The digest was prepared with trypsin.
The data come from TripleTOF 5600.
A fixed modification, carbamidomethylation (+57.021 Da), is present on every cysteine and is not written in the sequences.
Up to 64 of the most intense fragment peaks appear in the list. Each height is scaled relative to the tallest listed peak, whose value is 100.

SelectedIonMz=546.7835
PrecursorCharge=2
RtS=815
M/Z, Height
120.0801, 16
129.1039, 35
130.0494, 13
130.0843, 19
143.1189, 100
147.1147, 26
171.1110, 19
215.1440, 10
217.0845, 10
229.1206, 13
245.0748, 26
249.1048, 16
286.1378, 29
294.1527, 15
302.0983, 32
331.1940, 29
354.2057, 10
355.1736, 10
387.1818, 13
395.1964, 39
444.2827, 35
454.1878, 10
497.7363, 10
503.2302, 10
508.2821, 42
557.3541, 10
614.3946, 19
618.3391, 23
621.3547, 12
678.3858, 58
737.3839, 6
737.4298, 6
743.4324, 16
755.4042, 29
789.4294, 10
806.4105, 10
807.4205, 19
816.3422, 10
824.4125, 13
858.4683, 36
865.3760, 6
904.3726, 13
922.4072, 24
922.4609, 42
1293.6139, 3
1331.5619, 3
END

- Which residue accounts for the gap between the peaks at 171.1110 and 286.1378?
  A gap of 115.0268 fits aspartate (D), residue mass 115.0269.

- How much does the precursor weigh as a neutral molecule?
  Result 1091.552 Da; calc: (m/z − 1.00728) × 2.

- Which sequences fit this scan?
  GLDEGILTM[+15.9949]K [0.99]

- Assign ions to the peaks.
  147.1147 is y1+ +K, 294.1527 is y2+ +M[+15.9949], 395.1964 is y3+ +T, 508.2821 is y4+ +L, 621.3547 is y5+ +I, 678.3858 is y6+ +G, 807.4205 is y7+ +E, 922.4609 is y8+ +D, 171.1110 is b2+ +GL, 286.1378 is b3+ +D, 129.1039 is y1-H2O+, 130.0843 is y1-NH3+, 444.2827 is y4-CH4SO+, 743.4324 is y7-CH4SO+, 789.4294 is y7-H2O+, 454.1878 is b5-H2O+, 143.1189 is a2+, 229.1206 is LD internal, 245.0748 is DE internal, 302.0983 is DEG internal